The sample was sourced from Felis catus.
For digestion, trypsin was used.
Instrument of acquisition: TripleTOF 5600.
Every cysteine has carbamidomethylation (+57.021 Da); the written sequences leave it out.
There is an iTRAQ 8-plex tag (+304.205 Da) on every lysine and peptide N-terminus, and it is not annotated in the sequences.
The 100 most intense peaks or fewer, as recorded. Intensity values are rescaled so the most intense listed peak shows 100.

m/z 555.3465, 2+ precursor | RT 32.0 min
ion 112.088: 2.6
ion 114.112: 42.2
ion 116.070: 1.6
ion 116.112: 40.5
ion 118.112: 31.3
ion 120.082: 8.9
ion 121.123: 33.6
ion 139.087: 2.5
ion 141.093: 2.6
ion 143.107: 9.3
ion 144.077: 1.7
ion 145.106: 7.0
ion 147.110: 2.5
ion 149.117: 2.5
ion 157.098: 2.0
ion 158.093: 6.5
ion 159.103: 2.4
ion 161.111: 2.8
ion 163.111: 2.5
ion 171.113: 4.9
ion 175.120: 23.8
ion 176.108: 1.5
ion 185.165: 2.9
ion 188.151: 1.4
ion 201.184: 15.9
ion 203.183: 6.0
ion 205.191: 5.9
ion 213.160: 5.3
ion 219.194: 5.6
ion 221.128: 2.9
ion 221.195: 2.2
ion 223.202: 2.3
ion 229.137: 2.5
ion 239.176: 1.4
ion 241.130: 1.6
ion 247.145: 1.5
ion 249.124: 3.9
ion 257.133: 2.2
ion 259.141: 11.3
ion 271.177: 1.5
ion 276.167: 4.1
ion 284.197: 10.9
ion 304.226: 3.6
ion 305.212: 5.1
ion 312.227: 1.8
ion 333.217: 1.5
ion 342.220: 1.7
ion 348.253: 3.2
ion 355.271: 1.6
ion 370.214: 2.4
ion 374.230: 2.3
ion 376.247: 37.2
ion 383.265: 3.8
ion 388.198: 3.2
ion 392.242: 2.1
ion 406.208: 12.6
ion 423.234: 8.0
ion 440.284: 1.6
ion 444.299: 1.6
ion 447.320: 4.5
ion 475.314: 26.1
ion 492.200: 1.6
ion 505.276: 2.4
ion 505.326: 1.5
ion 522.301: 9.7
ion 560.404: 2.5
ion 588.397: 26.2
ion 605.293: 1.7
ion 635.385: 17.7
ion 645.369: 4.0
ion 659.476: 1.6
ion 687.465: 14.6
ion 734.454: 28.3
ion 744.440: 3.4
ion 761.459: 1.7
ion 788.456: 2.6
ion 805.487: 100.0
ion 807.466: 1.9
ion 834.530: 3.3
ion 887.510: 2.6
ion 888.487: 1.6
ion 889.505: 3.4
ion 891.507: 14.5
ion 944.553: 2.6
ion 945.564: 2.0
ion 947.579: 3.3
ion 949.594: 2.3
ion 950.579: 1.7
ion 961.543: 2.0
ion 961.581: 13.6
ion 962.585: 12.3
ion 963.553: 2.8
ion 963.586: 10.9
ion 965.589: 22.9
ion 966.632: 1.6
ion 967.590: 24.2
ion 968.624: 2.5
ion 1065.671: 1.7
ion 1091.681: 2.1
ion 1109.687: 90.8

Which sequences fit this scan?
AVLVFTR (confidence 90%)

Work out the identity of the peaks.
1109.69 is precursor; 114.11 is tag reporter; 116.11 is tag reporter; 376.25 is b1; 121.12 is tag reporter; 118.11 is tag reporter; 734.45 is y6; 588.40 is b3; 475.31 is b2; 175.12 is y1; 635.39 is y5; 687.47 is b4; 406.21 is y3-NH3; 259.14 is y2-NH3; 522.30 is y4; 423.23 is y3; 158.09 is y1-NH3; 305.21 is cleaved tag; 447.32 is a2; 276.17 is y2; 834.53 is b5; 348.25 is a1; 112.09 is imm. R-NH3; 560.40 is a3; 505.28 is y4-NH3; 312.23 is internal-VLV; 659.48 is a4

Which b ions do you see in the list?
b1, b2, b3, b4 and b5.